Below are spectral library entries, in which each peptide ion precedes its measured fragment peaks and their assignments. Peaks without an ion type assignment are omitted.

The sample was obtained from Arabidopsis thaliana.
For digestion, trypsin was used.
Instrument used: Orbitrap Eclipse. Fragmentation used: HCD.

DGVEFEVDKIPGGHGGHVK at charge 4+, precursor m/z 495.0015
[110.071,104] "immonium H"
[120.080,586] "immonium F"
[129.102,439] "y_1-H2O"
[130.086,107] "y_1-NH3"
[145.060,132] "a_2"
[147.112,178] "y_1"
[173.055,142] "b_2"
[212.102,131] "internal PGG"
[244.128,249] "a_3"
[246.181,79] "y_2"
[317.674,101] "y_6(2+)"
[423.222,676] "y_9(2+)"
[456.280,90] "internal VDKI"
[497.282,210] "y_5"
[526.284,143] "y_15(3+)"
[543.809,106] "y_11(2+)"
[601.330,107] "y_12(2+)"
[634.341,79] "y_6"
[650.856,99] "y_13(2+)"
[715.378,141] "y_14(2+)"
[748.383,84] "y_8"
[788.915,90] "y_15(2+)"
[845.435,1000] "y_9"
Confidence: secure, 99%

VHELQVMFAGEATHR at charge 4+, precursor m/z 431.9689
[101.071,42] "immonium Q"
[104.052,174] "immonium M"
[110.071,109] "immonium H"
[120.080,1000] "immonium F"
[175.118,259] "y_1"
[187.071,51] "internal GE"
[191.117,328] "internal FA-CO"
[219.113,128] "internal FA"
[237.134,257] "b_2"
[312.177,67] "y_2"
[335.667,181] "y_6(2+)"
[366.177,420] "b_3"
[371.186,259] "y_7(2+)"
[413.224,122] "y_3"
[444.718,157] "y_8(2+)"
[479.260,217] "b_4"
[484.261,347] "y_4"
[508.251,53] "internal HELQ"
[607.319,393] "b_5"
[615.293,67] "y_11-NH3(2+)"
[670.326,730] "y_6"
[689.354,67] "b_6-NH3"
[706.386,260] "b_6"
[741.362,570] "y_7"
[888.436,132] "y_8"
Confidence: secure, 99%

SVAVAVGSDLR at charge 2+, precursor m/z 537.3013
[86.097,191] "immonium L/I"
[143.120,238] "internal VA-CO"
[159.115,645] "a_2"
[171.115,168] "internal VA"
[175.121,193] "y_1"
[187.110,602] "b_2"
[228.136,40] "internal AVG"
[240.136,70] "b_3-H2O"
[242.153,120] "internal AVA"
[258.148,732] "b_3"
[288.207,443] "y_2"
[329.224,85] "a_4"
[339.209,45] "b_4-H2O"
[357.217,105] "b_4"
[410.242,94] "b_5-H2O"
[428.257,112] "b_5"
[490.270,72] "y_4"
[547.291,502] "y_5"
[646.362,484] "y_6"
[717.400,1000] "y_7"
[816.471,258] "y_8"
[887.508,468] "y_9"
Confidence: secure, 99%

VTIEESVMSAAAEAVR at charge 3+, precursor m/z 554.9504
[104.052,288] "immonium M"
[158.091,171] "y_1-NH3"
[173.128,175] "a_2"
[175.118,501] "y_1"
[201.124,96] "b_2"
[345.223,424] "y_3"
[474.265,494] "y_4"
[545.302,1000] "y_5"
[616.341,848] "y_6"
[641.313,289] "b_6-H2O"
[687.376,341] "y_7"
[740.386,213] "b_7-H2O"
[774.408,841] "y_8"
[905.449,243] "y_9"
Confidence: secure, 99%

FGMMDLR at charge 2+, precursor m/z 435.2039
[86.096,86] "immonium L/I"
[104.052,237] "immonium M"
[112.086,47] "immonium R-NH3"
[120.080,1000] "immonium F"
[158.092,45] "y_1-NH3"
[175.118,315] "y_1"
[177.102,91] "a_2"
[187.086,43] "b_2-H2O"
[205.097,102] "b_2"
[271.176,29] "y_2-NH3"
[288.203,549] "y_2"
[336.136,18] "b_3"
[403.230,72] "y_3"
[534.270,123] "y_4"
[665.310,136] "y_5"
[722.331,412] "y_6"
Confidence: secure, 99%

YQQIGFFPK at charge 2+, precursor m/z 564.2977
[84.045,60] "immonium Q-NH3"
[84.081,68] "immonium K-NH3"
[86.097,242] "immonium L/I"
[101.072,71] "immonium Q"
[120.082,243] "immonium F"
[129.103,81] "y_1-H2O"
[136.077,1000] "immonium Y"
[147.114,49] "y_1"
[226.157,103] "y_2-H2O"
[244.168,464] "y_2"
[275.106,132] "b_2-NH3"
[292.133,284] "b_2"
[391.239,175] "y_3"
[403.164,37] "b_3-NH3"
[420.194,76] "b_3"
[474.262,80] "y_8-NH3(2+)"
[595.330,234] "y_5"
[708.416,179] "y_6"
[819.450,137] "y_7-NH3"
[836.480,295] "y_7"
[947.513,139] "y_8-NH3"
[964.526,53] "y_8"
Confidence: secure, 99%